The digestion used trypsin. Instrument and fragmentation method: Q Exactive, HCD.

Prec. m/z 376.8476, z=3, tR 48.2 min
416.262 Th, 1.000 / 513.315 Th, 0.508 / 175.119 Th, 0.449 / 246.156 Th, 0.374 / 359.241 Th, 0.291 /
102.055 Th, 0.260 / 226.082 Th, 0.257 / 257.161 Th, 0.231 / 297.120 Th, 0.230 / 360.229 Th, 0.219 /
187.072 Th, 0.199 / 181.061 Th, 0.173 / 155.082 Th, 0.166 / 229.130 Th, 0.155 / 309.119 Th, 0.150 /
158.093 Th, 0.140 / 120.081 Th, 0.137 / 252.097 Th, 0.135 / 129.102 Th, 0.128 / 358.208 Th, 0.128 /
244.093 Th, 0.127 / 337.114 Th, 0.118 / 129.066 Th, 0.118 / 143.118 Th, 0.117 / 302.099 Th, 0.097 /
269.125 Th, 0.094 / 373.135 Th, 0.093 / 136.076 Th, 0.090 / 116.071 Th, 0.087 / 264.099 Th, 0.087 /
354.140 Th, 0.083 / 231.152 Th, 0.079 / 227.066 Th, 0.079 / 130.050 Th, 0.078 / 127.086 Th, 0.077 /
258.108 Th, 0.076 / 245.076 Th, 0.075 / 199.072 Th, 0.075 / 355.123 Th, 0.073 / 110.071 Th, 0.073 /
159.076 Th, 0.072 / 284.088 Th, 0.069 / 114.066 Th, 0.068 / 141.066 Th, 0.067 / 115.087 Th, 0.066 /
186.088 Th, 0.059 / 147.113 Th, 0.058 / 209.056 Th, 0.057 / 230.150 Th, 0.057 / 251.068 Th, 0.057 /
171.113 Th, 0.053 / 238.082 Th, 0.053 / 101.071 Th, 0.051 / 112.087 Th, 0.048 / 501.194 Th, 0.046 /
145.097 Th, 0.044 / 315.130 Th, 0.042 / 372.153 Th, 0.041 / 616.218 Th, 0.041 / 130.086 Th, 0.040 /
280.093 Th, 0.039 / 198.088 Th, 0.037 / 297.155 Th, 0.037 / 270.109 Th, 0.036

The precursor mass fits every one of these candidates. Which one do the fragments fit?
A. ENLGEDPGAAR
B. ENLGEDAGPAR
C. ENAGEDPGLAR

C

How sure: almost certain
Fragment ions: internal-AG-CO at 101.071 | a1 at 102.055 | R-NH3 immonium at 112.087 | internal-PG-CO at 127.086 | internal-AG at 129.066 | internal-GL-CO at 143.118 | internal-PG at 155.082 | y1-NH3 at 158.093 | internal-GE-CO at 159.076 | internal-GL at 171.113 | y1 at 175.119 | internal-NA at 186.088 | internal-GE at 187.072 | b2-H2O at 226.082 | b2-NH3 at 227.066 | y2-NH3 at 229.130 | b2 at 244.093 | internal-ED at 245.076 | y2 at 246.156 | y5++ at 257.161 | internal-AGE at 258.108 | internal-DPG at 270.109 | internal-GED-H2O at 284.088 | b3-H2O at 297.120 | internal-GED at 302.099 | b3 at 315.130 | b4-H2O at 354.140 | b4-NH3 at 355.123 | y3 at 359.241 | b4 at 372.153 | internal-AGED at 373.135 | y4 at 416.262 | b5 at 501.194 | y5 at 513.315 | b6 at 616.218